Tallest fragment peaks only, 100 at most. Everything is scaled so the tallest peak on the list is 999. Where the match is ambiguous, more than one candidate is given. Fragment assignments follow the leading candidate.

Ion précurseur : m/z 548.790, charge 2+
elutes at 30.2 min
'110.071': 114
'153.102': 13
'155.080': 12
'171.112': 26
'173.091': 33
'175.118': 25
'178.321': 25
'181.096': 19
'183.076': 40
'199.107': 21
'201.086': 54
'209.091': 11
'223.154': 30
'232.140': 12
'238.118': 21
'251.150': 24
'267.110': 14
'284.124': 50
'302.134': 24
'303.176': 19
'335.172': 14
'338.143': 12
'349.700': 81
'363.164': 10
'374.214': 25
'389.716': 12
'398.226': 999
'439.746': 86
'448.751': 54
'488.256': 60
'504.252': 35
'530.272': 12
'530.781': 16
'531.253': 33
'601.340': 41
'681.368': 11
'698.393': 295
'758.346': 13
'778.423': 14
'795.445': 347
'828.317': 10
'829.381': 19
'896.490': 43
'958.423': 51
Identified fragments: 175.118 y1 +R | 232.140 y2 +G | 303.176 y3 +A | 374.214 y4 +A | 488.256 y5 +N | 601.340 y6 +L | 698.393 y7 +P | 349.700 y7²⁺ | 795.445 y8 +P | 398.226 y8²⁺ | 896.490 y9 +T | 448.751 y9²⁺ | 201.086 b2 +EA | 302.134 b3 +T | 681.368 y7-NH3 | 778.423 y8-NH3 | 389.716 y8-NH3²⁺ | 439.746 y9-H2O²⁺ | 183.076 b2-H2O | 284.124 b3-H2O | 173.091 a2 | 171.112 int. TP-CO | 181.096 int. TP-H2O | 199.107 int. TP
Peptide call: EATPPLNAAGR (near certain)
Modifications: none
Molecular formula: C46H77N15O16
Monoisotopic mass: 1095.5673 Da

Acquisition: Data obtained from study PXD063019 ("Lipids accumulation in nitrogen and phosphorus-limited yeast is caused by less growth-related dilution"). The study covers Yarrowia lipolytica and Rhodotorula toruloides. The sample: strain: IFO0880; material: cells; method: label-free data-dependent acquisition, Orbitrap Fusion Lumos. Proteins were proteolysed with trypsin. The peptide ions were fragmented by HCD.